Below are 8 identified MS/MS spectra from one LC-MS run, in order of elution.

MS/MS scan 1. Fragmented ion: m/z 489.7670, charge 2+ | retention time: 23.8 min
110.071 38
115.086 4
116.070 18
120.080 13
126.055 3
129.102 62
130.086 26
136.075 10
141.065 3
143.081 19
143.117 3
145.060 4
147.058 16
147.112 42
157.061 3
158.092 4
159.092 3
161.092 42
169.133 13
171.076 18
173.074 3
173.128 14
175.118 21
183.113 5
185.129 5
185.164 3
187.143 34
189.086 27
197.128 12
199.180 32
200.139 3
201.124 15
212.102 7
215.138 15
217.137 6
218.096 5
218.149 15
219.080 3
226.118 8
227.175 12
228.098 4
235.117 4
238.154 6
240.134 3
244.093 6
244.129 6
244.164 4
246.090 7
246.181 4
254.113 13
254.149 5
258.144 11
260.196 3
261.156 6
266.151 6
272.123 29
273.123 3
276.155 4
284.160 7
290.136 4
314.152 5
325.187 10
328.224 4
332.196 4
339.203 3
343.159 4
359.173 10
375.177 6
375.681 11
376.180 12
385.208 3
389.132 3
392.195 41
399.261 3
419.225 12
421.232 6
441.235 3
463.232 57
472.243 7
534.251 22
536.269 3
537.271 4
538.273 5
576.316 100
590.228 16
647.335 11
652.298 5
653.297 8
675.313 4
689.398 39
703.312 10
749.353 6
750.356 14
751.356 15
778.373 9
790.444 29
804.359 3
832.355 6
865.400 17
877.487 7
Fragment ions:
576.316	y5
129.102	y1-H2O
463.232	y4
161.092	a2
147.112	y1
392.195	y3
689.398	y6
790.444	y7
272.123	b3-H2O
189.086	b2
130.086	y1-NH3
171.076	b2-H2O
218.149	y2
201.124	y2-NH3
359.173	int. LAC[+71.0371]
877.487	y8
290.136	b3
328.224	int. TIL
385.208	b4-H2O
399.261	int. TILA
200.139	y2-H2O
Top candidate: TSTILAC[+71.0371]AK
Match probability: 0.90
Could also be: none

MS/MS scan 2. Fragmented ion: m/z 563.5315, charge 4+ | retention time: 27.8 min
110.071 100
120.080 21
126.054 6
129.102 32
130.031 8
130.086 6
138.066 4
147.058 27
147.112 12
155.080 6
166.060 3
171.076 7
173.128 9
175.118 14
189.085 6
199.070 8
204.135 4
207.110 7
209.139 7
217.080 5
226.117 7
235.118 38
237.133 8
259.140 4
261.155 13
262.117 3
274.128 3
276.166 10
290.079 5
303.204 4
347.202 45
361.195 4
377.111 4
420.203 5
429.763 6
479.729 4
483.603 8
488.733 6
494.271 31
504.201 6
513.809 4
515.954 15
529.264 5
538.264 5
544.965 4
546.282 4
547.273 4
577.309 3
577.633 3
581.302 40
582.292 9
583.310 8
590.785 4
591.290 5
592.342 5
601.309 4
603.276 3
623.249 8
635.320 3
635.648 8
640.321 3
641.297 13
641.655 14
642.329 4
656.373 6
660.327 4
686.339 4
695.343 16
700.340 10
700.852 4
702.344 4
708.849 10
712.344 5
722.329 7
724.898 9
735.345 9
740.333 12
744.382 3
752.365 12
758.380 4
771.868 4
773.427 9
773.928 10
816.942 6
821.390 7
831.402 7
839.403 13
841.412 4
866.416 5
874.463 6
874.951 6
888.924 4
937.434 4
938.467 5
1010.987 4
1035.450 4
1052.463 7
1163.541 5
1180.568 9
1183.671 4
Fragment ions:
110.071	imm H
129.102	y1-H2O
515.954	y13+++
261.155	y2
147.112	y1
773.928	y13++ M+1
724.898	y12++
773.427	y13++
483.603	y12+++
583.310	y15+++
199.070	b2-H2O
656.373	y11++
189.085	a2
130.086	y1-NH3
874.463	y15++
816.942	y14++
866.416	b15-NH3++
592.342	y10++
217.080	b2
702.344	b18+++
544.965	y14+++
1183.671	y10
377.111	int. C[+71.0371]DS
Top candidate: ESLC[+71.0371]DSPHQNLSRPLLENK
Match probability: 0.90
Could also be: none
Likely co-fragmented peptide: HPGSFDVVHVKDANGNSFATR (4+, m/z 564.53): y1 175.118, b2 235.118, y2 276.166, y3 347.202, y4 494.271, y5 581.302, y6 695.343, b7 740.333, y7 752.365, b8 839.403, y11 1180.568

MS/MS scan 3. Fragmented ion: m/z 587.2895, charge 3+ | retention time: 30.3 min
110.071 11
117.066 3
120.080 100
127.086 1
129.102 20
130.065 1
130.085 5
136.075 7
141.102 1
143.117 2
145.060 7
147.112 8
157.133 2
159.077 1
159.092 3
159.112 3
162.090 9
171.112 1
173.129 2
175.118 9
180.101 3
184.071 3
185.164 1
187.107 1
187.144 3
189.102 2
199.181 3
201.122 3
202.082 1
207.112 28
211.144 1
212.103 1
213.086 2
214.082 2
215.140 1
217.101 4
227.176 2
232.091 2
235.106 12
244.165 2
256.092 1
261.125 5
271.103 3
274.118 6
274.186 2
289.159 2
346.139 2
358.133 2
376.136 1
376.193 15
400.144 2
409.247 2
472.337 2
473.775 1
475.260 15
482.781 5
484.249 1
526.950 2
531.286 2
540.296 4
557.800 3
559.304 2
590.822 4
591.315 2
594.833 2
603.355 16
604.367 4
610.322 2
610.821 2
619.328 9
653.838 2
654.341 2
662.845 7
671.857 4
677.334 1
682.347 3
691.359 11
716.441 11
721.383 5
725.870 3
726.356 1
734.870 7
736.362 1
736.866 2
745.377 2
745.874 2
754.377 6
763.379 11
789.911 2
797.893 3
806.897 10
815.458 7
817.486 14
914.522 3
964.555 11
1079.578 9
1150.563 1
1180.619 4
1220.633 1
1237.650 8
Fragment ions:
120.080	imm F
207.112	a2
235.106	b2
763.379	y14++
691.359	y12++
806.897	y15++
175.118	y1
619.328	y10++
1237.650	y10
145.060	int. SG
734.870	y13++
662.845	y11++
754.377	y14-H2O++
274.118	b3-H2O
682.347	y12-H2O++
797.893	y15-H2O++
725.870	y13-H2O++
117.066	int. SG-CO
184.071	int. GSG-H2O
201.122	int. IS
187.144	int. TL-CO
654.341	y11-H2O++ M+1
214.082	int. SGS-H2O
653.838	y11-H2O++
173.129	int. IS-CO
232.091	int. SGS
610.821	y10-NH3++
610.322	y10-H2O++
202.082	int. GSG
726.356	y13-NH3++
215.140	int. TL
1220.633	y10-NH3
Top candidate: FSGSGSRTDFTLEISR
Match probability: 0.90
Could also be: none
Formula: C75H118N22O27
Matched intensity: 49%
Bond coverage: 7 of 15

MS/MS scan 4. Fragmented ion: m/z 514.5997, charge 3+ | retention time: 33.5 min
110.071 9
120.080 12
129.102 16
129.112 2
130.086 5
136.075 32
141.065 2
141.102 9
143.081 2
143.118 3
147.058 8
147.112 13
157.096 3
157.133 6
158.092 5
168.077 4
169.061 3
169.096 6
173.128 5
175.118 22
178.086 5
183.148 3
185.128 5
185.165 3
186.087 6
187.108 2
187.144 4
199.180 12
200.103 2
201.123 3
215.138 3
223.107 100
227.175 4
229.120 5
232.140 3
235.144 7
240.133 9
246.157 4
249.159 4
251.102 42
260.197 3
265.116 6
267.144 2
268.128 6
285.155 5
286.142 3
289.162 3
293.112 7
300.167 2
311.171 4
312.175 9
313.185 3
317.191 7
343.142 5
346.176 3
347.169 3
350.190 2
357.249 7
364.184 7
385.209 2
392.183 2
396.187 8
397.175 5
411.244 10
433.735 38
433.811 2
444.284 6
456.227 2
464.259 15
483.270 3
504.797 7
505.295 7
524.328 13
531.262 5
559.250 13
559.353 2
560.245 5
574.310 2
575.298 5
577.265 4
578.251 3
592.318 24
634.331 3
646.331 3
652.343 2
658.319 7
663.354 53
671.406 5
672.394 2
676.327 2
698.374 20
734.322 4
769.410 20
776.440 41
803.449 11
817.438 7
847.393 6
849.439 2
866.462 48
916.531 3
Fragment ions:
866.462	y7
433.735	y7++
136.075	imm Y
175.118	y1
698.374	y5
769.410	y6
559.250	b5-H2O
524.328	y4
411.244	y3
312.175	y2
110.071	imm H
396.187	b4-H2O
658.319	b6-H2O
268.128	b3-NH3
186.087	b2
158.092	a2
343.142	int. PAC[+71.0371]
285.155	b3
168.077	b2-H2O
577.265	b5
483.270	y8++
169.061	b2-NH3
849.439	y7-NH3
385.209	y6++
456.227	int. PAC[+71.0371]L
267.144	b3-H2O
129.112	imm R
676.327	b6
392.183	int. VEY
Top candidate: QGVEYVPAC[+71.0371]LVHR
Match probability: 0.90
Could also be: none
Likely co-fragmented peptide: SYLAQFAAR (2+, m/z 513.77): y2 246.157, b2 251.102, y3 317.191, b3 364.184, y4 464.259, y5 592.318, y6 663.354, y7 776.440

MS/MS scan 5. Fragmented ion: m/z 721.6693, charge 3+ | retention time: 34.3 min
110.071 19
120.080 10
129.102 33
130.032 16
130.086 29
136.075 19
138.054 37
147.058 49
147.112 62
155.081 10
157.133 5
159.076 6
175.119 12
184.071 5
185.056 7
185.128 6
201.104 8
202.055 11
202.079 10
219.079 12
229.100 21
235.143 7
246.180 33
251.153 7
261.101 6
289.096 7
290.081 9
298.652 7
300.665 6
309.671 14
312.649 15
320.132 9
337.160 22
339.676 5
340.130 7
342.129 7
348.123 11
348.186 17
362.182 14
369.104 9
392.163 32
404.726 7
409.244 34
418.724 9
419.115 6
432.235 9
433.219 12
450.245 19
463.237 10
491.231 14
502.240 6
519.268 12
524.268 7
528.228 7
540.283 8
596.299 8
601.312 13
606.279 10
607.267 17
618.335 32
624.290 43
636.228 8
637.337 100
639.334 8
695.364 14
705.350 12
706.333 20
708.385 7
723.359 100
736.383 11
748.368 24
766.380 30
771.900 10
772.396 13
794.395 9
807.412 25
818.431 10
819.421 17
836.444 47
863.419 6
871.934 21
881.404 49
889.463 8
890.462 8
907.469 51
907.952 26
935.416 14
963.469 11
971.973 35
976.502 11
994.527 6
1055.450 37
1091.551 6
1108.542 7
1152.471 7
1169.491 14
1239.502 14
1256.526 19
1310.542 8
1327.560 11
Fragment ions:
723.359	b6
637.337	y5
147.112	y1
881.404	y7
836.444	b7
624.290	b5
1055.450	y8
409.244	y3
129.102	y1-H2O
246.180	y2
392.163	int. PMY
766.380	y6
130.086	y1-NH3
748.368	y6-H2O
337.160	b3
229.100	int. PM
706.333	b6-NH3
1256.526	y10
450.245	b4
110.071	imm H
136.075	imm Y
607.267	b5-NH3
819.421	b7-NH3
312.649	b5++
362.182	b6++
1169.491	y9
491.231	int. PMYV
1239.502	y10-NH3
695.364	a6
705.350	b6-H2O
433.219	b4-NH3
976.502	b9-H2O
1327.560	y11
818.431	b7-H2O
606.279	b5-H2O
418.724	b7++
432.235	b4-H2O
320.132	b3-NH3
290.081	int. C[+71.0371]D
1310.542	y11-NH3
596.299	a5
890.462	b8-H2O M+1
540.283	y4
201.104	int. PM-CO
889.463	b8-H2O
342.129	int. DEP
289.096	int. NC[+71.0371]
528.228	y8++
1152.471	y9-NH3
261.101	int. NC[+71.0371]-CO
159.076	int. AS
185.128	int. LA
157.133	int. LA-CO
Top candidate: QAHLC[+71.0371]VLASNC[+71.0371]DEPMYVK
Match probability: 0.90
Could also be: none

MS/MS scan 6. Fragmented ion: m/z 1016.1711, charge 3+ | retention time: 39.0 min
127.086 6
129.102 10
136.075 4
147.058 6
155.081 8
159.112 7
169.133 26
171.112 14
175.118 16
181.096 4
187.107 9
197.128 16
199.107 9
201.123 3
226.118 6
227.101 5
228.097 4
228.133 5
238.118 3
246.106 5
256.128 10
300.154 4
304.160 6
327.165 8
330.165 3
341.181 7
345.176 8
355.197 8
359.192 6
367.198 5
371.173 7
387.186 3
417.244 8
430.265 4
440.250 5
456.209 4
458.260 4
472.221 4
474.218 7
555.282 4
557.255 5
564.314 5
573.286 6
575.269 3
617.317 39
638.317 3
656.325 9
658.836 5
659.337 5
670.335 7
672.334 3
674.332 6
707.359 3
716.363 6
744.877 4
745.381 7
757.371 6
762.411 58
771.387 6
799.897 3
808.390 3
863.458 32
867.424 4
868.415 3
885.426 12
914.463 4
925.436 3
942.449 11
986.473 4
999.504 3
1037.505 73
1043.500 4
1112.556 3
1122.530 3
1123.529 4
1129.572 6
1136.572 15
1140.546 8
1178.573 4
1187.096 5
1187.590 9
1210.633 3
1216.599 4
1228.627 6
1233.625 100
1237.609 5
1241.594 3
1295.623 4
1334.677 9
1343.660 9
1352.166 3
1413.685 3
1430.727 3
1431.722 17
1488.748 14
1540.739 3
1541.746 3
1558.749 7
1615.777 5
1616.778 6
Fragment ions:
1233.625	y10
1037.505	y8
762.411	y6
617.317	y10++
863.458	y7
169.133	int. PV-CO
1431.722	y12
175.118	y1
197.128	int. PV
1136.572	y9
1488.748	y13
171.112	int. TP-CO
256.128	int. GPT
199.107	int. TP
1187.590	y21++ M+1
1343.660	b13
187.107	b2
656.325	b7-H2O
1334.677	y11
327.165	b4-H2O
355.197	int. PEK
345.176	b4
417.244	y3
155.081	int. GP
745.381	y6-NH3
371.173	int. PVC[+71.0371]
670.335	int. PEKTVD
1558.749	b15
341.181	int. EKT-H2O
159.112	a2
1228.627	b12
359.192	int. EKT
573.286	b6
674.332	b7
1616.778	b16 M+1
771.387	b8
127.086	int. GP-CO
1129.572	b11
716.363	y12++
304.160	y2
226.118	b3-H2O
659.337	y11-H2O++ M+1
246.106	int. SGT
1615.777	b16
227.101	int. PE
658.836	y11-H2O++
564.314	y4
440.250	b5-H2O
1237.609	y22++
1187.096	y21++
228.097	int. SGT-H2O
430.265	a5
744.877	y13++
472.221	int. TPVC[+71.0371]
181.096	int. TP-H2O
1178.573	y21-NH3++
300.154	int. TPT
458.260	b5
1216.599	y10-NH3
238.118	int. GPT-H2O
201.123	int. TV
330.165	int. TLD
707.359	y12-H2O++
799.897	y14-H2O++
1541.746	b15-H2O M+1
808.390	b16++
672.334	b13++
387.186	int. GTLD
1540.739	b15-H2O
1210.633	b12-H2O
Top candidate: VSGTLDTPEKTVDSQGPTPVC[+71.0371]TPTFLER
Match probability: 0.90
Could also be: none

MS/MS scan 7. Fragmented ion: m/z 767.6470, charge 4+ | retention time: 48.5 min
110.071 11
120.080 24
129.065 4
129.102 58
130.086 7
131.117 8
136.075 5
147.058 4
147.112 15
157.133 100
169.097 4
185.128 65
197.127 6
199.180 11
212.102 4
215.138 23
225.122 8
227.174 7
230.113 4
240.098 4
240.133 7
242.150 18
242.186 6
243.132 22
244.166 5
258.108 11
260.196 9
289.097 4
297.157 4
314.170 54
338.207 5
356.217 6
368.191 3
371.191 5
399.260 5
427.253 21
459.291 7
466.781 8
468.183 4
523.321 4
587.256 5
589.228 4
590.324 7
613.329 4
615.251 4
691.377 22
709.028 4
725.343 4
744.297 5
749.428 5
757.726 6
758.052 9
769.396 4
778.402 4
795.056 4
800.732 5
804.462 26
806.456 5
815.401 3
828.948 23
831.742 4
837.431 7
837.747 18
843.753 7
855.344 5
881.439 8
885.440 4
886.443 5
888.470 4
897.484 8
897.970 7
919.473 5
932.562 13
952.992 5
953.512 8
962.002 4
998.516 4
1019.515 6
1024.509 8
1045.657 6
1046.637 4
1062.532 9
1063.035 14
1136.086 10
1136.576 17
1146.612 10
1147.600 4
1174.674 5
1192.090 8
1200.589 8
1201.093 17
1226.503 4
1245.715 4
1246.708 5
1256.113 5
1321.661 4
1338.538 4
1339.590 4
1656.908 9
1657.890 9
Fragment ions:
157.133	a2
185.128	b2
129.102	y1-H2O
314.170	b3
804.462	y7
120.080	imm F
215.138	int. LT
828.948	y15++
243.132	int. IE
691.377	y6
427.253	b4
242.150	int. LQ
1201.093	y21++ M+1
147.112	y1
1063.035	y19++ M+1
932.562	y8
199.180	int. LL-CO
110.071	imm H
258.108	int. QE
1136.086	y20++
1062.532	y19++
260.196	y2
1656.908	y15
225.122	int. IE-H2O
897.484	y16++
1200.589	y21++
1192.090	y21-NH3++
466.781	y8++
130.086	y1-NH3
227.174	int. LL
590.324	y5
459.291	y4
242.186	y2-H2O
356.217	int. IEL
197.127	int. LT-H2O
757.726	y20+++
371.191	int. LQE
1256.113	y22-NH3++
338.207	int. IEL-H2O
800.732	y21+++
1174.674	y10
952.992	y17-NH3++
399.260	a4
1246.708	y11 M+1
888.470	y16-H2O++
230.113	int. QE-CO
468.183	int. SDQH
240.098	int. QE-H2O
1245.715	y11
523.321	y9++
Top candidate: AIELLQEFSDQHPENAAEIKLTMAQLK
Match probability: 0.99
Could also be: none
Formula: C135H219N35O44S
Matched intensity: 72%
Bond coverage: 18 of 26

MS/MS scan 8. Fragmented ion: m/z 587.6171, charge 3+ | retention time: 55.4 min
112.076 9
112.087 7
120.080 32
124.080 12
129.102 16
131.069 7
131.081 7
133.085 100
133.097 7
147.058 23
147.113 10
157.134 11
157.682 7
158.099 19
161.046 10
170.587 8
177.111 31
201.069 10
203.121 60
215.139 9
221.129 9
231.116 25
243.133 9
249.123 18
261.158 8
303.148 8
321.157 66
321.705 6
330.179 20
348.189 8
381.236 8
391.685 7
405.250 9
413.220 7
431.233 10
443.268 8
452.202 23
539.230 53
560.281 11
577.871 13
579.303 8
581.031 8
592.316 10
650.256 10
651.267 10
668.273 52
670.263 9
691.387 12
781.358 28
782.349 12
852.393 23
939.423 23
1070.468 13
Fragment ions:
321.157	y2
203.121	a2
539.230	y4
668.273	y5
120.080	imm F
781.358	y6
231.116	b2
852.393	y7
939.423	y8
452.202	y3
330.179	b3
249.123	int. TF
129.102	y1-H2O
1070.468	y9
691.387	b6
560.281	b5-H2O
431.233	b4
147.113	y1
650.256	y5-H2O
221.129	int. TF-CO
243.133	int. LE
215.139	int. LE-CO
261.158	int. FL
348.189	int. VTF
303.148	y2-H2O
413.220	b4-H2O
Top candidate: MVVTFLMSALESMC[+71.0371]K
Match probability: 0.90
Could also be: none

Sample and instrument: Species sampled: Homo sapiens. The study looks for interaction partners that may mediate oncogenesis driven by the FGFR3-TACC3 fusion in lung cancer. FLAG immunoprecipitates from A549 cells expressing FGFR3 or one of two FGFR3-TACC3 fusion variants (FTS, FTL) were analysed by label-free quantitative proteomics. Recorded for this sample: strain: A549; material: cell lysate immunoprecipitate; genotype: FGFR3 overexpression; extract: anti-FLAG immunoprecipitation. Peptides were generated by digestion with trypsin. Instrument and fragmentation method: Orbitrap Exploris 480, HCD.